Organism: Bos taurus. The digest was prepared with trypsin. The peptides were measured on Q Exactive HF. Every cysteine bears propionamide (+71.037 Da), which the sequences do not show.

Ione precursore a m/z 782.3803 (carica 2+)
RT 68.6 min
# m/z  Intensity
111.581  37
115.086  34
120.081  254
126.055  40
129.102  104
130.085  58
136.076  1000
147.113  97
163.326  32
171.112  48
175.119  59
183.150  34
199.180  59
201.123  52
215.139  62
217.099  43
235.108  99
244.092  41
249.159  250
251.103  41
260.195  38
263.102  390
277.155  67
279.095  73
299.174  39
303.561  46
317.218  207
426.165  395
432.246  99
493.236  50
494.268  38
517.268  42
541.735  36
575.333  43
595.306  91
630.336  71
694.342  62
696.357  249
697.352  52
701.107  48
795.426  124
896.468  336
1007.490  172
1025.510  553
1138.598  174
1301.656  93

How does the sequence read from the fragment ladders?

The precursor sits at m/z 782.3803 with charge 2+, so the neutral mass is 1562.746 Da.

In the y series, reading runs from the C-terminus and begins at water plus a proton (19.018):
y1 147.113: +128.095 = K
y2 260.195: +113.082 = L/I
y3 317.218: +57.023 = G
y4 432.246: +115.028 = D
y5 595.306: +163.060 = Y
y6 696.357: +101.051 = T
y7 795.426: +99.069 = V
y8 896.468: +101.042 = T
y9 1025.510: +129.042 = E
y10 1138.598: +113.088 = L/I
y11 1301.656: +163.058 = Y
What is left from the last y ion to MH+: 262.10 = tentatively D + F, or M + M, order unknown

For the b series, read from the N-terminus and start from a proton (1.007):
b2 263.102: +262.095 = tentatively D + F, or M + M, order unknown
b3 426.165: +163.063 = Y

These singly charged ions give only part of the sequence: {262.095}YLETVTYDGLK. L = Leu or Ile.

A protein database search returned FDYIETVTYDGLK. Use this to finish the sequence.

262.095: FD, 262.095 by calculation
Whole peptide: calculated 1562.750 Da, measured 1562.746.

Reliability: 99%
Interpreted peaks:
- 120.081: immonium F
- 129.102: y1-H2O
- 130.085: y1-NH3
- 136.076: immonium Y
- 147.113: y1
- 171.112: int(GL)
- 201.123: int(TV)
- 235.108: a2
- 249.159: int(YI-CO)
- 251.103: int(DY-CO)
- 260.195: y2
- 263.102: b2
- 277.155: int(YI)
- 279.095: int(DY)
- 317.218: y3
- 426.165: b3
- 432.246: y4
- 595.306: y5
- 696.357: y6
- 795.426: y7
- 896.468: y8
- 1007.490: y9-H2O
- 1025.510: y9
- 1138.598: y10
- 1301.656: y11